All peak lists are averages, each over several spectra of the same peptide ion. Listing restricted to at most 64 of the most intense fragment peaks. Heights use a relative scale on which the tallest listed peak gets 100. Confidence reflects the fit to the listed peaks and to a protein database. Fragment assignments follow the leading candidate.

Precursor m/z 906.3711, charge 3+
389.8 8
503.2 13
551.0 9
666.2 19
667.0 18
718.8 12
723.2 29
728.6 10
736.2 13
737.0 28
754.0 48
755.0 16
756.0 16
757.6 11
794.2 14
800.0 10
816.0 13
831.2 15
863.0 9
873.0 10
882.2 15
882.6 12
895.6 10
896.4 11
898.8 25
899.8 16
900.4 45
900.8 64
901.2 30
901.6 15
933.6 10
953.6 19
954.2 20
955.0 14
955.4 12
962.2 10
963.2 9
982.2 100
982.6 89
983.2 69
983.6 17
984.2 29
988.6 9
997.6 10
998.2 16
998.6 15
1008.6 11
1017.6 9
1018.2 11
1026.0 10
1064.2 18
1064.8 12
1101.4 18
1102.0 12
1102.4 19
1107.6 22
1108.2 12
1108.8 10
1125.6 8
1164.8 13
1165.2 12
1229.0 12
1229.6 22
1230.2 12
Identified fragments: y5 at 503.2; y6 +Y at 666.2; y7 +G at 723.2; y8 +A at 794.2; y9 +C(cam) at 954.2; y10 +F at 1101.4; y18++ at 982.2; b6 at 754.0; b15++ at 882.2; b16++ +C(cam) at 962.2; b17++ +A at 998.2; b21++ at 1229.0; y20++ or b19++ at 1107.6; b20++ or y21++ at 1164.8; parent-H2O+++ at 900.4; b6 isotope at 755.0
Suggested sequence: DC(cam)NNSYPGM(ox)ITDTMFC(cam)AGYLEGGK, probability 0.70; DC(cam)NNSYPGMITDTM(ox)FC(cam)AGYLEGGK, probability 0.30
Too few site-determining ions to place the modification firmly.

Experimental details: This one is from Danio rerio. Fragmentation was carried out by CID. Fragment tolerance: 0.5 m/z.